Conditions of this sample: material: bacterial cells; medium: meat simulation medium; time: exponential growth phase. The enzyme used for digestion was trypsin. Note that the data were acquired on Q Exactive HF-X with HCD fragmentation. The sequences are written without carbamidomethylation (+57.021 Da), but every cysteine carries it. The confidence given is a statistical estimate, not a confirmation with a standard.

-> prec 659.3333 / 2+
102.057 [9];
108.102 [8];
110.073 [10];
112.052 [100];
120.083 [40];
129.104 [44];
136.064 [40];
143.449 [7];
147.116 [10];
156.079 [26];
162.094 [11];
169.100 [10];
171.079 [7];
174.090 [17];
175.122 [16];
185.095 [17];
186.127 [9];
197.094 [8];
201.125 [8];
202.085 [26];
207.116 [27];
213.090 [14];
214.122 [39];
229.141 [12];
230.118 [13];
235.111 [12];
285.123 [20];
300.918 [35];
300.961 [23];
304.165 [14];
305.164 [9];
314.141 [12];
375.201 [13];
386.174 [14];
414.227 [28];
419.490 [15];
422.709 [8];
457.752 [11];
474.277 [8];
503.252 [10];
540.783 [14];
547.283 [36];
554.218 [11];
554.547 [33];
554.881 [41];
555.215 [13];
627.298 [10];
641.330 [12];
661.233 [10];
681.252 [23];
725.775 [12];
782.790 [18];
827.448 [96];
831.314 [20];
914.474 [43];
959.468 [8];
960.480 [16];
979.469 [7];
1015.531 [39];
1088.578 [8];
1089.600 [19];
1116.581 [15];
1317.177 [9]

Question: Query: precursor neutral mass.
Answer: 1316.652 Da, obtained as 2 × (m/z − 1.00728).

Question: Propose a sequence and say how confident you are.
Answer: NSTTSPQQVAER
ID confidence: 0.99
Competing matches: none found

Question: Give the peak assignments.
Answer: 102.057 is Imm-E, 174.090 is a2, 175.122 is y1, 202.085 is b2, 285.123 is b3-H2O, 304.165 is y2, 375.201 is y3, 386.174 is b4-H2O, 414.227 is y7++, 474.277 is y4, 827.448 is y7, 914.474 is y8, 1015.531 is y9, 1116.581 is y10

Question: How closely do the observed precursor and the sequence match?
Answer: Error in ppm: +15.2 (calculated m/z 659.3233).

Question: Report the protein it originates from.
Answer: TIGR01457 family HAD-type hydrolase (CNY62_08355, A0A1D2K067, Brochothrix thermosphacta), residues 45 to 56; the same sequence is also encoded elsewhere (other genes: 1).

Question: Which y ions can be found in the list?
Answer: y1, y2, y3, y4, y7, y8, y9 and y10.